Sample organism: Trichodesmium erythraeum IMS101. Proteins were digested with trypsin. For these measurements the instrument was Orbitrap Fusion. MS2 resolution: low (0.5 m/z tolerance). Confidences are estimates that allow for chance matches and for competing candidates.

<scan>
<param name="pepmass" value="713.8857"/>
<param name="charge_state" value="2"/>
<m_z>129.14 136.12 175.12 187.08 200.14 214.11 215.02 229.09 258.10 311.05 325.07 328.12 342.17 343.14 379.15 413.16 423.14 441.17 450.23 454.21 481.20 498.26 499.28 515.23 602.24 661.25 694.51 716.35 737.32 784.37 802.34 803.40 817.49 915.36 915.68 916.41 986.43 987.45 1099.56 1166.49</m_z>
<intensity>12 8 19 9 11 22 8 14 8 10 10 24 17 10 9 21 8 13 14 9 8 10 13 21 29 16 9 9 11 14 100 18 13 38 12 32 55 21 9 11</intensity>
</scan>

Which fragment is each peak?
175.12: y1 +R, 515.23: y4 +PNE, 602.24: y5 +S, 802.34: y7 +SL, 915.36: y8 +I, 986.43: y9 +A, 1099.56: y10 +L, 214.11: b2 +VN, 328.12: b3 +N, 441.17: b4 +L, 498.26: y4-17, 784.37: y7-18, 311.05: b3-17, 423.14: b4-18, 413.16: a4, 803.40: y7 M+1, 987.45: y9 M+1

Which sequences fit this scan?
VNNLAISLSPNER
Confidence: almost certain, 99%

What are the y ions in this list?
y1, y4, y5, y7, y8, y9 and y10.

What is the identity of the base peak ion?
Assignment for m/z 802.34: y7, i.e. the last 7 residues (SLSPNER), charge 1+.